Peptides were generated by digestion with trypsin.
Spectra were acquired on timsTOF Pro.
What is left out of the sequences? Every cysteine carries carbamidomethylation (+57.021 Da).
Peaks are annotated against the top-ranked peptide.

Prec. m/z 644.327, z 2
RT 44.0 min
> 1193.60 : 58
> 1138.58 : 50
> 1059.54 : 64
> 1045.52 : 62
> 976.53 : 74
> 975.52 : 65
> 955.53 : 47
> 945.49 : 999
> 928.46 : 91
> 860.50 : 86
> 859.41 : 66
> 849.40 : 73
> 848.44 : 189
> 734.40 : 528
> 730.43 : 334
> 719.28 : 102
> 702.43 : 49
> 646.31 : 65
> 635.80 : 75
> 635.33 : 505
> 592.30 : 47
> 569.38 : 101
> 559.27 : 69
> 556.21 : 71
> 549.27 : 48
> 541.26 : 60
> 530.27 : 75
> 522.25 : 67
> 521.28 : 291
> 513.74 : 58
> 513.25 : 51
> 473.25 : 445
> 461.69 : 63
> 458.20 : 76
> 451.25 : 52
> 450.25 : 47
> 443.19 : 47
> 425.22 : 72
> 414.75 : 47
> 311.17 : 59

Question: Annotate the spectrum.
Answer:
- internal-PNV, 311.17
- internal-NPNV, 425.22
- y3, 450.25
- y8^2, 473.25
- y4, 521.28
- y9^2, 530.27
- y5, 635.33
- y6, 734.40
- y7, 848.44
- y8-NH3, 928.46
- y8, 945.49
- y9, 1059.54

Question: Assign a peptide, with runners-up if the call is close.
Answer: DLNPNVNAFQR
ID confidence: 99%